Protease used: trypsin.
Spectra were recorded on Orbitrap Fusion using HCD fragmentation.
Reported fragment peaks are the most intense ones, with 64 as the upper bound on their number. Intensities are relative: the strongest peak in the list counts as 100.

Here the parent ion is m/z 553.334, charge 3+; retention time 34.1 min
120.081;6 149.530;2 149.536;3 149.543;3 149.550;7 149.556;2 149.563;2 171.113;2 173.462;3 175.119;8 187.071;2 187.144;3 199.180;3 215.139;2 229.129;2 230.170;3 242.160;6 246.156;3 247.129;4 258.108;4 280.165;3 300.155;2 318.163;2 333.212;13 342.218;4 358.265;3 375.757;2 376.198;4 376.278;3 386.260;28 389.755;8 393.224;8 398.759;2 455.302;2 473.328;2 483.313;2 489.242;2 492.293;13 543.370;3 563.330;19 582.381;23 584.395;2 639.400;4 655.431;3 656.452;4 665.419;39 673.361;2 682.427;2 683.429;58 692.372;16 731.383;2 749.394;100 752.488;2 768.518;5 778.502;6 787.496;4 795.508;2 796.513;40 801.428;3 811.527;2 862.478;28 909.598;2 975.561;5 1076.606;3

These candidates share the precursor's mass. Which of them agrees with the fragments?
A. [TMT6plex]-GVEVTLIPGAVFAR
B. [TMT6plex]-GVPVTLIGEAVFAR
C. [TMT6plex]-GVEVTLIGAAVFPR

The peptide is [TMT6plex]-GVPVTLIGEAVFAR (B).

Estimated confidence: firm
Fragment ions: 175.119 y1, 246.156 y2, 393.224 y3, 492.293 y4, 563.330 y5, 692.372 y6, 749.394 y7, 862.478 y8, 975.561 y9, 1076.606 y10, 386.260 b2, 483.313 b3, 582.381 b4, 683.429 b5, 796.513 b6, 909.598 b7, 229.129 y2-NH3, 376.198 y3-NH3, 731.383 y7-H2O, 665.419 b5-H2O, 778.502 b6-H2O, 358.265 a2, 655.431 a5, 768.518 a6, 171.113 internal IG, 187.071 internal GE, 187.144 internal TL-CO, 215.139 internal TL, 258.108 internal GEA, 300.155 internal IGE, 120.081 F immonium, 230.170 whole tag